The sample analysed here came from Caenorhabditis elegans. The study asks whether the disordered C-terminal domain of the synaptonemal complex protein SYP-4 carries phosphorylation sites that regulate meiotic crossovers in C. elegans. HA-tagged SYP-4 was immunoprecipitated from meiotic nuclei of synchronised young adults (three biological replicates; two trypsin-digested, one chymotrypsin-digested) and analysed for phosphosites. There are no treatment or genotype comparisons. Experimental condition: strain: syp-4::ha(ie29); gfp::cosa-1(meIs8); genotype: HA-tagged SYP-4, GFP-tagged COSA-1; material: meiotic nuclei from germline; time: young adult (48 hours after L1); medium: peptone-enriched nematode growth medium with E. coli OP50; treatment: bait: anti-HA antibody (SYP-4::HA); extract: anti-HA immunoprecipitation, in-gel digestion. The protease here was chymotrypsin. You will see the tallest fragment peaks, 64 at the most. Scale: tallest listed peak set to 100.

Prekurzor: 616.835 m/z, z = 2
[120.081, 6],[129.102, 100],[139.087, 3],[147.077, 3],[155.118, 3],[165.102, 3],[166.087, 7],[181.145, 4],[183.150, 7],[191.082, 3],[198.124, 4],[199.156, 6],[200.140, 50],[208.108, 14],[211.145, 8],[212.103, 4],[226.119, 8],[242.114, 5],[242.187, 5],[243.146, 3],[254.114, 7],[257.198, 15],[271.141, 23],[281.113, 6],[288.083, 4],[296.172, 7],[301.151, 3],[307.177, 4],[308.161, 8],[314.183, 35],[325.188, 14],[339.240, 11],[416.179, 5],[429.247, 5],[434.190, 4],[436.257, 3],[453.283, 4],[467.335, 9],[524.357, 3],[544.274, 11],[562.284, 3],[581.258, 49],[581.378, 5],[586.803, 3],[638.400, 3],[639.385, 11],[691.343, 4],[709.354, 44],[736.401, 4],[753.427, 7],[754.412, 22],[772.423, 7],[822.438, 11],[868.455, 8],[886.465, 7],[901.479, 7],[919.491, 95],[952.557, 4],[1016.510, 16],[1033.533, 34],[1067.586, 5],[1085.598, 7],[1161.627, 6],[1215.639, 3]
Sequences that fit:
#1 AKNPIKKGDDF - 0.99
Formula: C55H89N15O17
Backbone bonds with an ion: 8 of 10
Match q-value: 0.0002
Protein match: 32 kDa beta-galactoside-binding lectin lec-3 (lec-3, Q09581)
Position in protein: 83-93
Organism: Caenorhabditis elegans
Residues the ladder does not order: K7-D9
Ion assignments:
* 120.081 = immonium F
* 166.087 = y1
* 183.150 = internal PI-CO
* 200.140 = b2
* 211.145 = internal PI
* 212.103 = internal NP
* 242.187 = internal IK
* 243.146 = internal KN
* 257.198 = internal KK
* 281.113 = y2
* 288.083 = internal GDD
* 296.172 = b3-H2O
* 301.151 = internal KGD
* 314.183 = b3
* 325.188 = internal NPI
* 339.240 = internal PIK
* 416.179 = internal KGDD
* 429.247 = internal KKGD
* 453.283 = internal KNPI
* 467.335 = internal PIKK
* 524.357 = internal PIKKG
* 581.258 = y5
* 639.385 = internal PIKKGD
* 691.343 = y6-H2O
* 709.354 = y6
* 822.438 = y7
* 901.479 = y8-H2O
* 919.491 = y8
* 952.557 = b9
* 1016.510 = y9-NH3
* 1033.533 = y9
* 1067.586 = b10
* 1161.627 = y10